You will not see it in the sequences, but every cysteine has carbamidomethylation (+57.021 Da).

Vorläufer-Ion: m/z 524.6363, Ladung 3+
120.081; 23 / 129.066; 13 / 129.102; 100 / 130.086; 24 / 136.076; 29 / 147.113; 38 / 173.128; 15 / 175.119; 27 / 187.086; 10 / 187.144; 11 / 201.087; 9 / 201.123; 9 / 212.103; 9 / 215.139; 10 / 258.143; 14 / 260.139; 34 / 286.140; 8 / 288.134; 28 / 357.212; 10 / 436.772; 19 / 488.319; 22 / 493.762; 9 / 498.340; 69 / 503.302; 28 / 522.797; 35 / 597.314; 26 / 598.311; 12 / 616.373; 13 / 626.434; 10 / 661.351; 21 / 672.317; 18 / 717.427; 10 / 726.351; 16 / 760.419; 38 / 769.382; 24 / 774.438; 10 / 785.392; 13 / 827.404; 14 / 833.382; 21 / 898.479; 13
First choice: RIAEM(+15.99)TDIKPILR
Certainty: probable, 90%
Also possible: none
PTMs: oxidation on M5; Chemical formula: C68H122N20O20S; Precursor error: +0.4 ppm; Bonds covered: 4 of 12; Neutral mass: 1570.887 Da
Fragment annotation:
120.081; 23 <?> / 129.066; 13 <?> / 129.102; 100 <?> / 130.086; 24 <?> / 136.076; 29 <?> / 147.113; 38 <?> / 173.128; 15 <?> / 175.119; 27 <y1> / 187.086; 10 <?> / 187.144; 11 <?> / 201.087; 9 <?> / 201.123; 9 <?> / 212.103; 9 <?> / 215.139; 10 <?> / 258.143; 14 <?> / 260.139; 34 <?> / 286.140; 8 <?> / 288.134; 28 <?> / 357.212; 10 <?> / 436.772; 19 <?> / 488.319; 22 <?> / 493.762; 9 <?> / 498.340; 69 <y4> / 503.302; 28 <precursor-CH4SO+++> / 522.797; 35 <?> / 597.314; 26 <?> / 598.311; 12 <?> / 616.373; 13 <?> / 626.434; 10 <y5> / 661.351; 21 <?> / 672.317; 18 <?> / 717.427; 10 <?> / 726.351; 16 <?> / 760.419; 38 <?> / 769.382; 24 <b7-CH4SO> / 774.438; 10 <?> / 785.392; 13 <?> / 827.404; 14 <?> / 833.382; 21 <b7> / 898.479; 13 <?>

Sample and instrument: This sample is of Homo sapiens origin. Cells lysed in HEPES/4% SDS; LysC and trypsin digestion; C18 and PGC cleanup; label-free nanoLC on a 50 cm C18 column with a 305 min gradient; Q Exactive or Q Exactive Plus, top-15 data-dependent acquisition. Conditions of this sample: strain: SUM159; material: cancer cells; resistance: MZ1-resistant; extract: total proteome. Proteins were subjected to digestion with trypsin. The spectra were recorded with HCD fragmentation.